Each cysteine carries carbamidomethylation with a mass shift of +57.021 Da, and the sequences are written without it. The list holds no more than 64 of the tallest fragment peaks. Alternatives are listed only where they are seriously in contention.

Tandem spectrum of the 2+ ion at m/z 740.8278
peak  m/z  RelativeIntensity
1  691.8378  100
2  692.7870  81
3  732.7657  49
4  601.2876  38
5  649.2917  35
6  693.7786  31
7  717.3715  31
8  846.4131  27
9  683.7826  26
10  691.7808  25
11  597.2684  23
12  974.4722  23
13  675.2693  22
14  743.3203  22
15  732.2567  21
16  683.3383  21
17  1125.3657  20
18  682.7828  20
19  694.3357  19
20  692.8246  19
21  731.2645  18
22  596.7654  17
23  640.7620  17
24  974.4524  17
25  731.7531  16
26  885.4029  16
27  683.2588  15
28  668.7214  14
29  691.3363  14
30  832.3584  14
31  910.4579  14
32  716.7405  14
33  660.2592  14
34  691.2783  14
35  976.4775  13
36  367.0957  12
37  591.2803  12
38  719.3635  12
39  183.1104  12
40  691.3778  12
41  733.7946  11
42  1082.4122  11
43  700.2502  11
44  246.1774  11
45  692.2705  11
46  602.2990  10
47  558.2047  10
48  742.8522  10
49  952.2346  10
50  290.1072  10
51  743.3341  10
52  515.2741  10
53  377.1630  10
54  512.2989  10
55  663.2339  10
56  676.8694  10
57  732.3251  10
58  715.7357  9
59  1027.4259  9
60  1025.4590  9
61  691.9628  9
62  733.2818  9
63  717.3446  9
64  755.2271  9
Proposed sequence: LS(+79.97)PEQEGQLM(+15.99)PR
Certainty: 90%
Alternative assignments: none close
Modified residues: phosphorylation on S2 and oxidation on M10 | Formula: C58H98N17O24PS | Theoretical neutral mass: 1479.6429 Da | Precursor mass error: -1.2 ppm | Matched intensity: 20% | Source protein: Integrator complex subunit 1 (INTS1, Q8N201) | Location: 306-317
Peaks accounted for: 183.11 = b(2)-H3PO4, 515.27 = y(4)-NH3, 675.27 = y(11)-H2O++, 691.84 = precursor-H3PO4++, 717.37 = y(6), 732.33 = precursor-NH3++, 846.41 = y(7), 974.47 = y(8)

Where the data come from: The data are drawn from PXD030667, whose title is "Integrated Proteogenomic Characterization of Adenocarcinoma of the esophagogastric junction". Biological source: Homo sapiens. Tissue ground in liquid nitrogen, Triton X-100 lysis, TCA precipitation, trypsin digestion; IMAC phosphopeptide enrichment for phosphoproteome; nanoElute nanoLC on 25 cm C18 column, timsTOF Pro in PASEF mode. enzyme=trypsin.